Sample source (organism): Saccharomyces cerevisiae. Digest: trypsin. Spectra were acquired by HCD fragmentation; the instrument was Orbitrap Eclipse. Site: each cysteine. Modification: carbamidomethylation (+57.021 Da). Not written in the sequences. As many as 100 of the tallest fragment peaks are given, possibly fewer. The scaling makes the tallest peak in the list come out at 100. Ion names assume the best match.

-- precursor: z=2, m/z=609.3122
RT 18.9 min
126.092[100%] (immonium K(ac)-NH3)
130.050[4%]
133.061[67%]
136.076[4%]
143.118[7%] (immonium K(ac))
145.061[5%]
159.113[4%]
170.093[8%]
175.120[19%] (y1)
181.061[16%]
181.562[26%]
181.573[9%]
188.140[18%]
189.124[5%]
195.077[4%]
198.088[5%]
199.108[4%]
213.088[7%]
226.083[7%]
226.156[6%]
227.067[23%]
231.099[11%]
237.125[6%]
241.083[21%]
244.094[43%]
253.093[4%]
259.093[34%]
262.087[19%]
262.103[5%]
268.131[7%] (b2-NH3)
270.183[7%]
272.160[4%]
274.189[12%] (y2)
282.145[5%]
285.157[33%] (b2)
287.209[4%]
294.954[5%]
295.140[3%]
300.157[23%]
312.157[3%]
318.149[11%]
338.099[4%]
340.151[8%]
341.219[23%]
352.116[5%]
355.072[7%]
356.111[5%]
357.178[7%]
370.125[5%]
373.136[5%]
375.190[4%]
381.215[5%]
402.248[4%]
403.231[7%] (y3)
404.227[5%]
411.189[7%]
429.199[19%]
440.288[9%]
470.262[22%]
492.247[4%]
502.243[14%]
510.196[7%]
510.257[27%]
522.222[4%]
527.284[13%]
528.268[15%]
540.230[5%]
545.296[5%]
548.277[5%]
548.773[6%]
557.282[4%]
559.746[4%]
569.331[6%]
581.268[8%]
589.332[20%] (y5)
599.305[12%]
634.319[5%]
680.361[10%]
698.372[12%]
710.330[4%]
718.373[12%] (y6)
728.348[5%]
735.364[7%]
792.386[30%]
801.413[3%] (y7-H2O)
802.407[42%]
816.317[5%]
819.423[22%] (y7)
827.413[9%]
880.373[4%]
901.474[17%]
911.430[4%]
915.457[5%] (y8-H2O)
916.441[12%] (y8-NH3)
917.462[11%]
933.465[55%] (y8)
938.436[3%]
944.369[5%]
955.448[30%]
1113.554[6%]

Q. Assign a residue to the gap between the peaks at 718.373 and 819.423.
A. Taking the difference yields 101.050, in agreement with threonine (T), residue mass 101.048.

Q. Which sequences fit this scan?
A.
  NK(+42.01)NTESVEVR	0.99

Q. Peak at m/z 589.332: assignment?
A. m/z 589.332 represents y5, namely the last 5 residues (SVEVR), charge 1+.

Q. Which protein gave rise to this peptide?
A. Coatomer subunit alpha (COP1, P53622), residues 432 to 441.

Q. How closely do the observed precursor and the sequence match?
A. The deviation from the calculated m/z of 609.3097 is +4.2 ppm.